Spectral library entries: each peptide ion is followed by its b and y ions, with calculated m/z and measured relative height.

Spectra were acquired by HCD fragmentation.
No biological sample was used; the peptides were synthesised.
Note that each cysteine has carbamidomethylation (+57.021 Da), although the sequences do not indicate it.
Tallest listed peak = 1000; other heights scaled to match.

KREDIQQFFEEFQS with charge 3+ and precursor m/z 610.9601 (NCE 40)
106.050 ... 1000 = y1+; 234.108 ... 169 = y2+; 385.711 ... 136 = b6++; 449.741 ... 288 = b7++; 523.275 ... 509 = b8++; 529.273 ... 577 = b4+; 596.809 ... 271 = b9++; 642.357 ... 271 = b5+;
661.330 ... 458 = b10++; 725.852 ... 186 = b11++; 770.416 ... 441 = b6+; 898.474 ... 475 = b7+; 1045.542 ... 373 = b8+; 1192.611 ... 169 = b9+; 1321.654 ... 102 = b10+

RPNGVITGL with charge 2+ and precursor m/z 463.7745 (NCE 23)
132.102 ... 300 = y1+; 189.123 ... 640 = y2+; 254.161 ... 30 = b2+; 262.651 ... 30 = b5++; 290.171 ... 490 = y3+; 319.193 ... 30 = b6++; 369.716 ... 180 = b7++; 398.227 ... 120 = b8++;
403.255 ... 60 = y4+; 524.294 ... 280 = b5+; 637.378 ... 1000 = b6+; 673.388 ... 20 = y7+; 738.426 ... 790 = b7+; 795.447 ... 490 = b8+

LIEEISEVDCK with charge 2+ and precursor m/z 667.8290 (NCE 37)
147.113 ... 80 = y1+; 227.175 ... 420 = b2+; 307.143 ... 1000 = y2+; 356.218 ... 110 = b3+; 422.170 ... 480 = y3+; 485.261 ... 80 = b4+; 521.239 ... 310 = y4+; 650.281 ... 130 = y5+;
737.313 ... 460 = y6+; 850.398 ... 170 = y7+; 979.440 ... 110 = y8+; 1108.483 ... 190 = y9+; 1221.567 ... 20 = y10+

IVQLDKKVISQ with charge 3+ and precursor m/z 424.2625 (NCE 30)
147.076 ... 1000 = y1+; 213.160 ... 417 = b2+; 234.108 ... 896 = y2+; 341.218 ... 229 = b3+; 347.193 ... 83 = y3+; 351.729 ... 62 = y6++; 409.243 ... 83 = y7++; 413.263 ... 62 = b7++;
446.261 ... 62 = y4+; 462.797 ... 62 = b8++; 465.785 ... 208 = y8++; 529.814 ... 500 = y9++; 579.348 ... 854 = y10++; 702.451 ... 125 = y6+; 817.478 ... 229 = y7+; 825.519 ... 104 = b7+;
924.588 ... 167 = b8+; 930.562 ... 229 = y8+

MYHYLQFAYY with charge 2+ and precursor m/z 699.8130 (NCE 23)
182.081 ... 300 = y1+; 345.145 ... 630 = y2+; 416.182 ... 40 = y3+; 418.692 ... 20 = b6++; 432.170 ... 30 = b3+; 492.226 ... 100 = b7++; 527.744 ... 340 = b8++; 563.250 ... 40 = y4+;
609.276 ... 200 = b9++; 691.309 ... 40 = y5+; 708.317 ... 70 = b5+; 836.376 ... 180 = b6+; 983.444 ... 210 = b7+; 1054.481 ... 1000 = b8+; 1217.545 ... 260 = b9+

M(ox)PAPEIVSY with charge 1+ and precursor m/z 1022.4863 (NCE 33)
182.081 ... 10 = y1+; 245.095 ... 1000 = b2+; 269.113 ... 150 = y2+; 316.133 ... 970 = b3+; 368.182 ... 20 = y3+; 413.185 ... 60 = b4+; 481.266 ... 30 = y4+; 542.228 ... 240 = b5+;
655.312 ... 210 = b6+; 707.361 ... 310 = y6+; 754.380 ... 90 = b7+; 778.398 ... 20 = y7+; 841.412 ... 20 = b8+; 875.451 ... 30 = y8+

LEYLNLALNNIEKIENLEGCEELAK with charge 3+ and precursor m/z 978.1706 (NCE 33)
147.113 ... 130 = y1+; 218.150 ... 190 = y2+; 243.134 ... 1000 = b2+; 331.234 ... 170 = y3+; 406.197 ... 470 = b3+; 460.277 ... 130 = y4+; 519.281 ... 50 = b4+; 589.319 ... 90 = y5+;
633.324 ... 80 = b5+; 746.408 ... 70 = b6+; 749.350 ... 60 = y6+; 766.885 ... 40 = y13++; 806.371 ... 400 = y7+; 817.445 ... 40 = b7+; 831.406 ... 30 = y14++; 887.948 ... 20 = y15++;
935.414 ... 230 = y8+; 944.970 ... 20 = y16++; 1001.991 ... 60 = y17++; 1044.572 ... 10 = b9+; 1048.498 ... 120 = y9+; 1058.533 ... 90 = y18++; 1094.052 ... 140 = y19++; 1150.594 ... 60 = y20++;
1158.615 ... 30 = b10+; 1162.541 ... 170 = y10+; 1207.615 ... 60 = y21++; 1264.157 ... 30 = y22++; 1291.583 ... 220 = y11+; 1345.689 ... 30 = y23++; 1404.667 ... 140 = y12+; 1532.762 ... 80 = y13+;
1661.805 ... 80 = y14+; 1774.889 ... 20 = y15+; 1888.932 ... 10 = y16+

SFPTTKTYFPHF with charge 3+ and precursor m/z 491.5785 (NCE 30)
166.086 ... 440 = y1+; 235.108 ... 240 = b2+; 303.145 ... 260 = y2+; 400.198 ... 500 = y3+; 470.240 ... 30 = y7++; 520.764 ... 120 = y8++; 537.269 ... 240 = b9++; 547.266 ... 130 = y4+;
571.287 ... 320 = y9++; 619.814 ... 1000 = y10++; 710.330 ... 100 = y5+; 811.377 ... 200 = y6+; 939.472 ... 90 = y7+; 1040.520 ... 100 = y8+; 1141.568 ... 80 = y9+

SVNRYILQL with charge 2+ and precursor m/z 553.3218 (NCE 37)
132.102 ... 230 = y1+; 187.108 ... 110 = b2+; 229.130 ... 30 = b4++; 260.160 ... 110 = y2+; 301.151 ... 10 = b3+; 310.661 ... 30 = b5++; 373.245 ... 10 = y3+; 457.252 ... 450 = b4+;
620.315 ... 690 = b5+; 733.399 ... 1000 = b6+; 805.493 ... 20 = y6+; 846.483 ... 660 = b7+; 919.536 ... 190 = y7+; 974.542 ... 160 = b8+

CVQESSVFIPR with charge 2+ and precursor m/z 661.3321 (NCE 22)
175.119 ... 40 = y1+; 260.106 ... 630 = b2+; 272.172 ... 1000 = y2+; 385.256 ... 300 = y3+; 388.165 ... 350 = b3+; 517.208 ... 240 = b4+; 531.783 ... 230 = y9++; 532.324 ... 320 = y4+;
581.317 ... 30 = y10++; 604.240 ... 110 = b5+; 631.393 ... 150 = y5+; 691.272 ... 40 = b6+; 718.425 ... 270 = y6+; 790.340 ... 70 = b7+; 805.457 ... 470 = y7+; 934.499 ... 480 = y8+;
937.408 ... 160 = b8+; 1050.492 ... 220 = b9+; 1062.558 ... 920 = y9+; 1161.626 ... 10 = y10+

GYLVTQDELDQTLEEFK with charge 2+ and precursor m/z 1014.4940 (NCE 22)
147.113 ... 177 = y1+; 294.181 ... 468 = y2+; 334.176 ... 785 = b3+; 423.224 ... 481 = y3+; 433.245 ... 481 = b4+; 534.292 ... 177 = b5+; 552.266 ... 405 = y4+; 662.351 ... 165 = b6+;
665.350 ... 139 = y5+; 766.398 ... 304 = y6+; 777.378 ... 139 = b7+; 798.375 ... 342 = y13++; 847.910 ... 329 = y14++; 904.452 ... 228 = y15++; 1009.484 ... 443 = y8+; 1122.568 ... 279 = y9+;
1366.637 ... 607 = y11+; 1595.744 ... 1000 = y13+; 1605.764 ... 165 = b14+; 1881.875 ... 240 = b16+

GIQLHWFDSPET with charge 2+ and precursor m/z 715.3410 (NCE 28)
120.066 ... 150 = y1+; 171.113 ... 80 = b2+; 249.108 ... 40 = y2+; 299.171 ... 150 = b3+; 346.161 ... 1000 = y3+; 412.255 ... 40 = b4+; 433.193 ... 150 = y4+; 499.248 ... 20 = b8++;
542.764 ... 90 = b9++; 548.220 ... 10 = y5+; 549.314 ... 220 = b5+; 591.291 ... 140 = b10++; 655.812 ... 90 = b11++; 695.288 ... 10 = y6+; 735.394 ... 240 = b6+; 881.368 ... 20 = y7+;
882.462 ... 180 = b7+; 997.489 ... 290 = b8+; 1018.427 ... 30 = y8+; 1084.521 ... 800 = b9+; 1131.510 ... 30 = y9+; 1259.569 ... 20 = y10+; 1310.616 ... 100 = b11+

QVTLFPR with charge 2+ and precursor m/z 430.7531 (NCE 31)
175.119 ... 140 = y1+; 228.134 ... 60 = b2+; 272.172 ... 330 = y2+; 329.182 ... 10 = b3+; 419.240 ... 620 = y3+; 532.324 ... 280 = y4+; 633.372 ... 1000 = y5+; 732.440 ... 80 = y6+

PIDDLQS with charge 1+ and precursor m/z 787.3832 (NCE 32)
211.144 ... 170 = b2+; 234.108 ... 60 = y2+; 326.171 ... 320 = b3+; 441.198 ... 1000 = b4+; 554.282 ... 220 = b5+; 682.341 ... 100 = b6+